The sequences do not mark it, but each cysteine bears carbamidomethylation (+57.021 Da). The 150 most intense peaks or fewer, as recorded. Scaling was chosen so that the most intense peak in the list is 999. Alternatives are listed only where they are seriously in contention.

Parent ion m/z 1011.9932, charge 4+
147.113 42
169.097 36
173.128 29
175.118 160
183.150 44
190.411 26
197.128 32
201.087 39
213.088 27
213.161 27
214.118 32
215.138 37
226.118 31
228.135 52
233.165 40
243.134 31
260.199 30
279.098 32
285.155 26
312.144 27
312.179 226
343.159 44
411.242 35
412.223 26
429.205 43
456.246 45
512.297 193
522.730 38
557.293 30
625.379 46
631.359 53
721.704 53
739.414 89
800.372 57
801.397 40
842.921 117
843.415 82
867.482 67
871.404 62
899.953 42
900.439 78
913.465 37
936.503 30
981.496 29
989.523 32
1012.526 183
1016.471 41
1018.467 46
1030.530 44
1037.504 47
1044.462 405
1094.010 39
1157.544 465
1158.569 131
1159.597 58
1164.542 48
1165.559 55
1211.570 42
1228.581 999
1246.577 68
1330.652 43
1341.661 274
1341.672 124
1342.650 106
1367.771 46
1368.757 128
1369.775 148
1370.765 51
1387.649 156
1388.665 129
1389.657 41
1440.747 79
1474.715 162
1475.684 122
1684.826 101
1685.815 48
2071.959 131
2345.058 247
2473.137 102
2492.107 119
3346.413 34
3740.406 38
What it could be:
1. [Gln->pyro-Glu]-QVFAENKDEIALVLFGTDGTDNPLSGGDQYQNITVHR (0.99)
Error: -1.6 ppm
Matched intensity: 62%
Bond coverage: 23 of 36
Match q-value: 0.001
Source protein: X-ray repair cross-complementing protein 5 (XRCC5, P13010)
Location: 45-81
Organism: Homo sapiens
Observed mass: 4043.944 Da
Peaks accounted for:
y(1): 175.118
IT-H2O internal: 197.128
AE internal: 201.087
LV internal: 213.161
IT internal: 215.138
NI internal: 228.135
EI internal: 243.134
y(2): 312.179
y(3): 411.242
b(4): 429.205
y(4): 512.297
b(9)(2+): 522.730
y(5): 625.379
y(6): 739.414
y(15)(2+): 842.921
y(15)(2+)+i: 843.415
y(7): 867.482
y(16)(2+): 899.953
a(9): 1016.471
y(8): 1030.530
b(9): 1044.462
y(20)(2+): 1094.010
b(10): 1157.544
y(22)-NH3(2+): 1164.542
b(11)-NH3: 1211.570
b(11): 1228.581
y(23)(2+): 1246.577
y(11): 1330.652
b(12): 1341.672
y(12): 1387.649
b(13): 1440.747
y(13): 1474.715
y(15): 1684.826
y(19): 2071.959
y(22): 2345.058
y(23): 2492.107

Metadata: Sample source (organism): Homo sapiens. Conditions of this sample: material: cells; extract: streptavidin pull-down of biotinylated proteins. Protease for the digest: trypsin. The measurements were made on Q Exactive HF. The peak lists were processed by MaxQuant, which moves fragments of known charge to their 1+ m/z.